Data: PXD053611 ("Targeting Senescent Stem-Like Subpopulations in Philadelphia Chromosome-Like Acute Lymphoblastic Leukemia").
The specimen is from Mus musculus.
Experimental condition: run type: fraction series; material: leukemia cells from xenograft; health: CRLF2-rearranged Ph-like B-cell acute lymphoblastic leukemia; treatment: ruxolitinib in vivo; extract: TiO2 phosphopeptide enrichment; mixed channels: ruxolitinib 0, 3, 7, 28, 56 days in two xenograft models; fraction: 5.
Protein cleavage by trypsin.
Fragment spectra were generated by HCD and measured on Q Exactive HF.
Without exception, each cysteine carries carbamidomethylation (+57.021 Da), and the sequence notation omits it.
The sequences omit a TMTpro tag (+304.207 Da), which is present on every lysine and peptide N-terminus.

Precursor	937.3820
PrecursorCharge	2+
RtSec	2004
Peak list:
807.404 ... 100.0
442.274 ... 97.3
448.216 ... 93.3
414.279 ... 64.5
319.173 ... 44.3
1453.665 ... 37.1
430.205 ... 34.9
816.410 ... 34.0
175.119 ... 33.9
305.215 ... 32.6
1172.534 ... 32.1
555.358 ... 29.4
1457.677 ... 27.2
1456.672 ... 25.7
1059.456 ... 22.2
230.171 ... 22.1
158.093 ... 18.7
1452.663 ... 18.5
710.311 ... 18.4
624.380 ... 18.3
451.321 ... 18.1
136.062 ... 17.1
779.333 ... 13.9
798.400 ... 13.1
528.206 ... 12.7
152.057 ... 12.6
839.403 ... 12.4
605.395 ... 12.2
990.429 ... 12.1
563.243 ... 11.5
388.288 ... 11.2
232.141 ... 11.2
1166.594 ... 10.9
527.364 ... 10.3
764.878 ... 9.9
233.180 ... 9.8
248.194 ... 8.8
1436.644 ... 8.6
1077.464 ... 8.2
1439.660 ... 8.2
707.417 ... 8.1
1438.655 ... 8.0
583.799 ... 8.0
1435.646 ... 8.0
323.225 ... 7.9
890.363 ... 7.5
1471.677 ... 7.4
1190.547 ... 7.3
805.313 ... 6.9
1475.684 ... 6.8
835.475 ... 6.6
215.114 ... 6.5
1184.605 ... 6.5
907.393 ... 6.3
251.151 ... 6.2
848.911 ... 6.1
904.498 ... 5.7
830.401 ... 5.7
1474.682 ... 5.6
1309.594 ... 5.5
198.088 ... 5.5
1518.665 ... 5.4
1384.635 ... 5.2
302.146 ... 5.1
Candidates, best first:
#1 HLS[Phospho]M[Oxidation]QS[Phospho]FDESGR, probability 99%
Elemental formula: C65[13C]7H115N19[15N]2O31P2S | Theoretical neutral mass: 1872.7439 Da | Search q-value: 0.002 | From protein: Ninein (Nin, Q61043) | Taxon: Mus musculus | Observed mass: 1872.749 Da
Labelled peaks:
y1-NH3 158.093
y1 175.119
y2-NH3 215.114
y2 232.141
y3-NH3 302.146
tag ion 305.215
y3 319.173
a1 414.279
y4-H2O 430.205
b1 442.274
y4 448.216
a2 527.364
b2 555.358
y5 563.243
b3-H3PO4 624.380
y6 710.311
y7-H3PO4 779.333
y8-H3PO4 907.393